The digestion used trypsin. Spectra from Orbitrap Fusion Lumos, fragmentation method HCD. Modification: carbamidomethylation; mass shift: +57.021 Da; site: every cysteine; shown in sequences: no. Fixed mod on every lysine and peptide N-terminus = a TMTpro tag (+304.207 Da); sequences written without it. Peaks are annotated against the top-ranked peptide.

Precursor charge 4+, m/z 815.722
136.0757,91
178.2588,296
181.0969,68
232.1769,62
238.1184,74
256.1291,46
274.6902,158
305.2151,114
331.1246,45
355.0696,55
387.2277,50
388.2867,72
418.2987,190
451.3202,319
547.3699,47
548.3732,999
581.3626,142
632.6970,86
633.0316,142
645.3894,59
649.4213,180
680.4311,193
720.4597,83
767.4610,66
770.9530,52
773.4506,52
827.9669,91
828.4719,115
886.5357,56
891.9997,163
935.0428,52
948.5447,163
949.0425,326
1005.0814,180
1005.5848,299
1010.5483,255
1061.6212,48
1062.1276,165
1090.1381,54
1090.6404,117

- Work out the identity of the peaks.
  451.3202 is y1 +K | 548.3732 is y2 +P | 274.6902 is y2^2 | 649.4213 is y3 +T | 720.4597 is y4 +A | 418.2987 is b1 +I | 581.3626 is b2 +Y | 680.4311 is b3 +V | 767.4610 is b4 +S | 1010.5483 is b6 +QD | 827.9669 is b9^2 +PKD | 891.9997 is b10^2 +Q | 948.5447 is b11^2 +L | 1005.0814 is b12^2 +L | 1061.6212 is b13^2 +L | 1090.1381 is b14^2 +G | 238.1184 is GPT-H2O internal | 256.1291 is GPT internal | 331.1246 is SQD internal | 645.3894 is DPK internal | 773.4506 is QDPK internal | 886.5357 is PKDQL internal | 136.0757 is immonium Y | 305.2151 is tag ion | 828.4719 is b9^2 isotope | 949.0425 is b11^2 isotope | 1005.5848 is b12^2 isotope | 1090.6404 is b14^2 isotope

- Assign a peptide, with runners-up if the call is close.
    IYVSQDPKDQLLLGPTYATPK: very strong, 99%

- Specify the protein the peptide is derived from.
  Trifunctional enzyme subunit beta, mitochondrial (Hadhb, Q99JY0), residues 342 to 362.

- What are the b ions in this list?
  b1, b2, b3, b4, b6, b9, b10, b11, b12, b13 and b14.